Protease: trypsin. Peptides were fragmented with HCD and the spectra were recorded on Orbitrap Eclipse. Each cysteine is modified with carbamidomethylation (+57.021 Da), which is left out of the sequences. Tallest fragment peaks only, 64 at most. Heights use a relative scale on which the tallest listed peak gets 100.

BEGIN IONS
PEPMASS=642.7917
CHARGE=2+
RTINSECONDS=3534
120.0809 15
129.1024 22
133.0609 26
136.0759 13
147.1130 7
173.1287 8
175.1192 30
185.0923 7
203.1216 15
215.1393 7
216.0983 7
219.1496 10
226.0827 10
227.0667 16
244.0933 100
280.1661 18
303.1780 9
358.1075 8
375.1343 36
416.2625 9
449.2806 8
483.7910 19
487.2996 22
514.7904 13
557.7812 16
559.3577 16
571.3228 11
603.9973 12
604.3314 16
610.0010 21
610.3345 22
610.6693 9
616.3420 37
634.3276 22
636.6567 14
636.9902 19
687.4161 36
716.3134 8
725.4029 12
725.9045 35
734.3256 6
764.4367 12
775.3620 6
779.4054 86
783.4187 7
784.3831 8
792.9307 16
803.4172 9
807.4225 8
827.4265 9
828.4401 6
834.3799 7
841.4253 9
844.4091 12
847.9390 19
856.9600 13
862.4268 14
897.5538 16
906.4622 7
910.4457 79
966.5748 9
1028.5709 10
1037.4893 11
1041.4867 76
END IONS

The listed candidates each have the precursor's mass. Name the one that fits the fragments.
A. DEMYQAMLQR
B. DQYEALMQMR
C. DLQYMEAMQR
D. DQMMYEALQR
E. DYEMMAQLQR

Candidate D: DQMMYEALQR.

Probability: 0.99
Ion assignments: 175.1192 -> y1 | 303.1780 -> y2 | 416.2625 -> y3 | 487.2996 -> y4 | 616.3420 -> y5 | 779.4054 -> y6 | 910.4457 -> y7 | 1041.4867 -> y8 | 244.0933 -> b2 | 375.1343 -> b3 | 226.0827 -> b2-H2O | 227.0667 -> b2-NH3 | 358.1075 -> b3-NH3 | 216.0983 -> a2 | 136.0759 -> imm Y